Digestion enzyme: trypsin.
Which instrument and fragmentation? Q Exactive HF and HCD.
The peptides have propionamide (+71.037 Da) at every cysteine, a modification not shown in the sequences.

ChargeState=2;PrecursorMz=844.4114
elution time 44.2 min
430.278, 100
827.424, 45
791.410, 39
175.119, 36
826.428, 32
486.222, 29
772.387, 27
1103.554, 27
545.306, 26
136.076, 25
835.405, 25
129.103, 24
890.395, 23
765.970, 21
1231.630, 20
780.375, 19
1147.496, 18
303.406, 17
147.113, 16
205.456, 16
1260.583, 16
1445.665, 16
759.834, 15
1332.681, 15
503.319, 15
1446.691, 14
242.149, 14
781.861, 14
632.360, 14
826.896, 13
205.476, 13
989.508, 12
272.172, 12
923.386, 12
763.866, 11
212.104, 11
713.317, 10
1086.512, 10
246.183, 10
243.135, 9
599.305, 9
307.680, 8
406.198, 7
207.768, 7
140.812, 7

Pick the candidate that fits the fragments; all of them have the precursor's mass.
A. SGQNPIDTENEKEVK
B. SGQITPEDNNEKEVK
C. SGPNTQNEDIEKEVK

C fits best. How many b and y ions match? 5 for A, 5 for B and 10 for C.

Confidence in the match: 99%
Fragment assignments: y13++ = 772.387; y9 = 1103.554; prec-H2O++ = 835.405; y1-H2O = 129.103; y10 = 1231.630; y1 = 147.113; y11 = 1332.681; y4 = 503.319; y12 = 1446.691; y5 = 632.360; y8 = 989.508; y13-NH3++ = 763.866; b13-NH3++ = 713.317; y9-NH3 = 1086.512; y2 = 246.183